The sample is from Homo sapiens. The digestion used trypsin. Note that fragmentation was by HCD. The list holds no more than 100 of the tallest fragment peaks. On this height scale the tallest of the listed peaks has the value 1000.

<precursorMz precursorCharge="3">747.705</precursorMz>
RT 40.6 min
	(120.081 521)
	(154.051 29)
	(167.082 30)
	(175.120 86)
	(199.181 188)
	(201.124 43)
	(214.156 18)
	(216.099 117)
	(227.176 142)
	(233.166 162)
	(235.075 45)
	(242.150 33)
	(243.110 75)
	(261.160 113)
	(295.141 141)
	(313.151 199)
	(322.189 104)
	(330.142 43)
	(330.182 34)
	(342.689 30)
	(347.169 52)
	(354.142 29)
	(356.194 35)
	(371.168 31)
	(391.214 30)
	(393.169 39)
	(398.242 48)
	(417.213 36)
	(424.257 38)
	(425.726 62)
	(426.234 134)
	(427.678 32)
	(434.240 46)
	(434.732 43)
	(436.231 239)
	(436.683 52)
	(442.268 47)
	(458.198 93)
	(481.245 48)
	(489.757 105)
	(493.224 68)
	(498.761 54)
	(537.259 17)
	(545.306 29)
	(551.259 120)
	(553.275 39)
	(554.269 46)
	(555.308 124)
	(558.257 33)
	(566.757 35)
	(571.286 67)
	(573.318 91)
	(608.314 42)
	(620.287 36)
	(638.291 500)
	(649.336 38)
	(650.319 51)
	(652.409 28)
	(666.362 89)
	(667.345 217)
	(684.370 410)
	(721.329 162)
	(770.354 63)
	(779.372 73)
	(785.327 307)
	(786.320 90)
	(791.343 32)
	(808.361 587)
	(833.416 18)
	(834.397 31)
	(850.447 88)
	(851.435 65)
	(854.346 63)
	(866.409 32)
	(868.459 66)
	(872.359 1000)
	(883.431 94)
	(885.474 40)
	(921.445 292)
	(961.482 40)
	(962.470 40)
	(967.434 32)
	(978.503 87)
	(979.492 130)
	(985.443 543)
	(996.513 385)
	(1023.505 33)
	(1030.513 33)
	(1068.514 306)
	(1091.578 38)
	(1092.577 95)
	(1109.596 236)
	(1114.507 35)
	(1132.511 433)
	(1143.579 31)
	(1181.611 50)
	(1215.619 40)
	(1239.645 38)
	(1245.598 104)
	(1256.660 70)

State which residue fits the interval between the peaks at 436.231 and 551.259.
They sit 115.028 apart, and that matches aspartate (D) (residue mass 115.027).

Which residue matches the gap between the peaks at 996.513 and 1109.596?
Subtraction gives 113.083, which matches the residue mass of leucine or isoleucine (L/I) (113.084).

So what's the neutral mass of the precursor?
The calculation (m/z − 1.00728) × 3 returns 2240.093 Da.

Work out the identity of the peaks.
120.081 is immonium F, 175.120 is y1+, 199.181 is a2+, 201.124 is internal-LS, 214.156 is internal-QI-CO, 216.099 is internal-SQ, 227.176 is b2+, 233.166 is internal-IF-CO, 235.075 is internal-SM(ox), 242.150 is internal-QI, 243.110 is internal-QN, 261.160 is internal-IF, 295.141 is internal-QPS-H2O, 313.151 is internal-QPS, 322.189 is y2+, 330.142 is internal-SQN, 371.168 is internal-QNQ, 393.169 is y6++, 424.257 is b4-H2O+, 426.234 is internal-PSQI, 427.678 is y7-H2O++, 436.231 is y3+, 436.683 is y7++, 442.268 is b4+, 458.198 is internal-SQNQ, 493.224 is y8++, 551.259 is y4+, 566.757 is y9++, 620.287 is y5-H2O+, 638.291 is y5+, 666.362 is b6-H2O+, 667.345 is b6-NH3+, 684.370 is b6+, 721.329 is y6-CH4SO+, 779.372 is y13++, 785.327 is y6+, 808.361 is y7-CH4SO+, 834.397 is y14-H2O++, 850.447 is b8-H2O+, 851.435 is b8-NH3+, 854.346 is y7-H2O+, 868.459 is b8+, 872.359 is y7+, 921.445 is y8-CH4SO+, 967.434 is y8-H2O+, 978.503 is b9-H2O+, 979.492 is b9-NH3+, 985.443 is y8+, 996.513 is b9+, 1068.514 is y9-CH4SO+, 1091.578 is b10-H2O+, 1092.577 is b10-NH3+, 1109.596 is b10+, 1114.507 is y9-H2O+, 1132.511 is y9+, 1239.645 is b11-NH3+, 1245.598 is y10+, 1256.660 is b11+

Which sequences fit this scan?
LLSQNQPSQIFLSM(ox)SDNFR
Probability correct: 99%